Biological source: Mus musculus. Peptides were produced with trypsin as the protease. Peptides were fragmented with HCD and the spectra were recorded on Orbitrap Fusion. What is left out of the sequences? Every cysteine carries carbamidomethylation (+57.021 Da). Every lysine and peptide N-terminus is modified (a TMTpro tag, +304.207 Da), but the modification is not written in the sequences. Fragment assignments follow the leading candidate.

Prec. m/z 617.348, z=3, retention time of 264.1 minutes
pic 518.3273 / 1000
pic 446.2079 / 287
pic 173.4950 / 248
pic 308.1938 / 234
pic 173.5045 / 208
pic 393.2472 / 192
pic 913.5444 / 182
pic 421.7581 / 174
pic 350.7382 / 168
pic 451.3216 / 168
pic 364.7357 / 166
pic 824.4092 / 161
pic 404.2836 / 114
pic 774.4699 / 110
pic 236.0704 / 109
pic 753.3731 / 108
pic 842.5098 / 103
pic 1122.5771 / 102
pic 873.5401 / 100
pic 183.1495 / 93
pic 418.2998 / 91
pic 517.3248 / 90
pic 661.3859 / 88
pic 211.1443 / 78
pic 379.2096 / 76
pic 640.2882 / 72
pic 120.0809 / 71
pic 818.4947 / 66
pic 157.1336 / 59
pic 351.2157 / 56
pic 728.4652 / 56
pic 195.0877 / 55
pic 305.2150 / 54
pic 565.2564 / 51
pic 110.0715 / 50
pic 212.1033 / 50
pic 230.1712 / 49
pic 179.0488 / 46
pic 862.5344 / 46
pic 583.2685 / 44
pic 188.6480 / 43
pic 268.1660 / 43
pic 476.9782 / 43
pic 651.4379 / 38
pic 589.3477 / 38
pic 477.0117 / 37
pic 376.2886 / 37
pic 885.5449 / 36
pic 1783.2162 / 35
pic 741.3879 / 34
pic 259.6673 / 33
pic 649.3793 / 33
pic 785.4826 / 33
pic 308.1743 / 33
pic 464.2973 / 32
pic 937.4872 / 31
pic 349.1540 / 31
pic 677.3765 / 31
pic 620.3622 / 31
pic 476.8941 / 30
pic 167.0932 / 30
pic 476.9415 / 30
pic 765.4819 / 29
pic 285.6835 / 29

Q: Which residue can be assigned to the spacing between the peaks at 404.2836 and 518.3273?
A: Gap 114.0437: asparagine (N), residue mass 114.0429.

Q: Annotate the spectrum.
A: 179.0488 -> y1; 236.0704 -> y2; 349.1540 -> y3; 446.2079 -> y4; 583.2685 -> y5; 640.2882 -> y6; 753.3731 -> y7; 824.4092 -> y8; 937.4872 -> y9; 1122.5771 -> y12; 404.2836 -> b1; 518.3273 -> b2; 728.4652 -> b4; 785.4826 -> b5; 842.5098 -> b6; 913.5444 -> b7; 376.2886 -> a1; 885.5449 -> a7; 167.0932 -> int GH-28; 183.1495 -> int PL-28; 195.0877 -> int GH; 211.1443 -> int PL; 212.1033 -> int NP; 268.1660 -> int PLG; 308.1743 -> int LGH; 379.2096 -> int ALGH; 110.0715 -> H immonium; 305.2150 -> intact tag

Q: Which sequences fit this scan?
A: VNPLGGAIALGHPLGC (high)